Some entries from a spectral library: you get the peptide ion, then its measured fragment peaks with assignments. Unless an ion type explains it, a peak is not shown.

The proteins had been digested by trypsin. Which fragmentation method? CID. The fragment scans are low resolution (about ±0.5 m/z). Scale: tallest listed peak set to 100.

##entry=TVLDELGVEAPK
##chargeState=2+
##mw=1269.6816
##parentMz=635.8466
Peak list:
1070.6: 100% = y10
600.4: 50% = y6
957.5: 40% = y9
535.8: 32% = y10^2
956.5: 24% = b9
713.5: 23% = y7
444.3: 17% = y4
1027.7: 15% = b10
315.2: 14% = y3
842.5: 14% = y8
671.4: 13% = b6
827.5: 12% = b8
1071.7: 11% = y10+i
653.4: 11% = b6-H2O
201.0: 10% = b2
244.2: 9% = y2
543.4: 9% = y5
626.9: 8% = precursor-H2O^2
809.5: 8% = b8-H2O
728.4: 7% = b7
558.3: 7% = b5
540.3: 7% = b5-H2O
1009.6: 5% = b10-H2O
429.3: 5% = b4
938.6: 4% = b9-H2O
843.5: 4% = y8+i
314.1: 4% = b3
958.6: 4% = y9+i
1052.7: 4% = y10-H2O
426.4: 3% = y4-H2O
710.4: 3% = b7-H2O
585.4: 2% = y11^2
601.4: 2% = y6+i
//
Certainty: 99%

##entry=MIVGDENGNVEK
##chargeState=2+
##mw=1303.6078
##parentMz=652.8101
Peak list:
530.9: 100% = y10^2
1060.6: 71% = y10
961.5: 60% = y9
1061.6: 25% = y10+i
962.5: 18% = y9+i
245.1: 17% = b2
217.1: 15% = a2
789.4: 12% = y7
904.4: 11% = y8
643.7: 10% = precursor-H2O^2
587.4: 8% = y11^2
344.2: 8% = b3
546.4: 7% = y5
1029.5: 6% = b10
1158.5: 6% = b11
660.4: 5% = y6
516.3: 5% = b5
276.1: 4% = y2
790.5: 3% = y7+i
1159.6: 3% = b11+i
1012.6: 3% = b10-NH3
905.5: 3% = y8+i
627.4: 3% = b6-H2O
759.4: 3% = b7
375.3: 3% = y3
489.2: 3% = y4
1173.7: 3% = y11
401.2: 2% = b4
258.1: 2% = y2-H2O
547.4: 2% = y5+i
1030.7: 2% = b10+i
1174.7: 2% = y11+i
//
Certainty: 99%

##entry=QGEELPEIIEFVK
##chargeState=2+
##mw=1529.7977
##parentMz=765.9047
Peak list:
757.2: 100% = precursor-H2O^2
974.7: 73% = y8
975.6: 37% = y8+i
427.2: 12% = b4-NH3
1087.7: 8% = y9
540.3: 7% = b5-NH3
557.3: 6% = b5
1088.8: 6% = y9+i
748.6: 5% = y6
522.3: 5% = y4
635.4: 5% = y5
539.3: 5% = b5-H2O
1216.8: 4% = y10
1217.8: 4% = y10+i
426.2: 3% = b4-H2O
298.1: 3% = b3-NH3
428.3: 2% = b4-NH3+i
749.6: 2% = y6+i
523.3: 2% = y4+i
541.3: 1% = b5-NH3+i
558.2: 1% = b5+i
//
Certainty: 99%

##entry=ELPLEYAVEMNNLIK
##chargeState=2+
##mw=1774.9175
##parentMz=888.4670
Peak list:
767.4: 100% = y13^2
861.3: 65% = y7
435.3: 30% = b4-H2O
1194.7: 29% = y10
960.6: 29% = y8
1031.5: 24% = y9
915.5: 18% = b8
732.4: 16% = y6
727.4: 16% = b6-H2O
862.3: 14% = y7+i
1175.6: 13% = b10
1323.8: 13% = y11
1044.6: 13% = b9
601.3: 12% = y5
436.4: 11% = b4-H2O+i
322.3: 11% = b3-H2O
816.4: 10% = b7
//
Certainty: 99%

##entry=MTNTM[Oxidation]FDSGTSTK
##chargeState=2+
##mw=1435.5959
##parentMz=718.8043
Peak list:
709.9: 100% = precursor-H2O^2
842.5: 50% = y8
594.0: 44% = y11-H2O^2
602.9: 28% = y11^2
580.4: 27% = y6
653.4: 26% = y12^2
989.5: 26% = y9
695.4: 25% = y7
1090.6: 22% = y10
843.5: 20% = y8+i
1204.6: 20% = y11
577.2: 12% = b5-H2O
990.5: 12% = y9+i
1091.5: 9% = y10+i
1205.7: 8% = y11+i
857.3: 8% = b7
493.4: 8% = y5
335.2: 8% = y3
696.5: 8% = y7+i
581.4: 6% = y6+i
839.4: 5% = b7-H2O
546.0: 5% = y10^2
430.2: 5% = b4-H2O
448.3: 4% = b4
858.3: 4% = b7+i
1305.7: 4% = y12
494.3: 3% = y5+i
233.1: 3% = b2
1084.6: 3% = b10-H2O
//
Certainty: 99%